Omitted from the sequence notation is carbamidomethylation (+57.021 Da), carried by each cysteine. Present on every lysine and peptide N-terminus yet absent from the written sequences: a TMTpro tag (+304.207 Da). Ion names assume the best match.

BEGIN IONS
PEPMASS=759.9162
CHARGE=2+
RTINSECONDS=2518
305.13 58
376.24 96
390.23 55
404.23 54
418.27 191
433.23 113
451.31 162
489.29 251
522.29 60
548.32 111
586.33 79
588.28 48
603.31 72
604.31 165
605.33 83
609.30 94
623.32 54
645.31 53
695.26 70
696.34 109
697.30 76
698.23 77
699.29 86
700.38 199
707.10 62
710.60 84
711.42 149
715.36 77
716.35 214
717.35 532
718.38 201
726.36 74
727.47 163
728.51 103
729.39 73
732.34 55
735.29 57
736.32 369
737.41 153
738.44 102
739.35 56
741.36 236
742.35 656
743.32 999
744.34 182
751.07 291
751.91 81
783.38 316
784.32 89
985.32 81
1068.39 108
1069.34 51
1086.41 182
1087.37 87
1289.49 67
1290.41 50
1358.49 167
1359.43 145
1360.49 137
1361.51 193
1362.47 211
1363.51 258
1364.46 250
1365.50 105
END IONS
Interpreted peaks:
- y1, 451.31
- y2, 522.29
- y3, 609.30
- y4, 696.34
- y5, 783.38
- y7, 985.32
- y8, 1086.41
- b1, 433.23
- b4, 736.32
- b8, 1068.39
- b3-H2O, 603.31
- b3-NH3, 604.31
- prec-H2O++, 751.07
- b3-NH3 13C, 605.33
- b4 13C, 737.41
- y5 13C, 784.32
- b8 13C, 1069.34
- y8 13C, 1087.37
First choice: QTSDSSSAK, near certain, 99%
Formula: C50[13C]14H109N13[15N]4O24 | Explained intensity: 26% | Bonds covered: 7 of 8 | Measured neutral mass: 1517.818 Da | Residues whose order the peaks leave open: S3-D4

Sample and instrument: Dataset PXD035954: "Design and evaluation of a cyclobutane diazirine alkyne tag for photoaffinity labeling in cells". This sample is of Homo sapiens origin. Enzyme used for proteolysis: trypsin. The instrument was Orbitrap Fusion Lumos, and the fragmentation method was CID. Fragment tolerance: 0.5 m/z.